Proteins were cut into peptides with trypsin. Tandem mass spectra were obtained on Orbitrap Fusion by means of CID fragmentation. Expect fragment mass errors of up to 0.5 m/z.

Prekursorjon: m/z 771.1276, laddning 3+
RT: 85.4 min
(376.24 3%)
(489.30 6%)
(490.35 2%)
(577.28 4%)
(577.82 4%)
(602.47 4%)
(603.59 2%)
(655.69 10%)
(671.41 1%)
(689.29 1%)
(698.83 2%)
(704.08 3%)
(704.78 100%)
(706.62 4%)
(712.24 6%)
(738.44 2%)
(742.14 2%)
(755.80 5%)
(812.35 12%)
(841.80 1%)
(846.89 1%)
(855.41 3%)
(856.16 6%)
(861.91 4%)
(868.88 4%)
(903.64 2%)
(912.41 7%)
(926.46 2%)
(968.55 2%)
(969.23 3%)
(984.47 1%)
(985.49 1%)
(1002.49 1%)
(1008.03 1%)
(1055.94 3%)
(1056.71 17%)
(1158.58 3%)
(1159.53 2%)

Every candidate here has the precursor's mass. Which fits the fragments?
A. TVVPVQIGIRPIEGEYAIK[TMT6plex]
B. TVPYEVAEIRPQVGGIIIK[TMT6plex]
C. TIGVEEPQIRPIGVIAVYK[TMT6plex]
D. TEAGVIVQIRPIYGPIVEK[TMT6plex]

TVPYEVAEIRPQVGGIIIK[TMT6plex], candidate B. Looking at matched b and y ions, we get 5 for A, 19 for B, 3 for C and 3 for D.

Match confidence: near certain
Peaks accounted for: 704.78 -> y17+++, 1056.71 -> y8, 812.35 -> y13++, 655.69 -> y10++, 712.24 -> y11++, 489.30 -> y2, 602.47 -> y3, 577.82 -> y9++, 376.24 -> y1, 1158.58 -> b10, 855.41 -> b16++, 1159.53 -> b10 iso1, 490.35 -> y2 iso1, 968.55 -> b18++, 603.59 -> y3 iso1, 1002.49 -> b9, 689.29 -> b6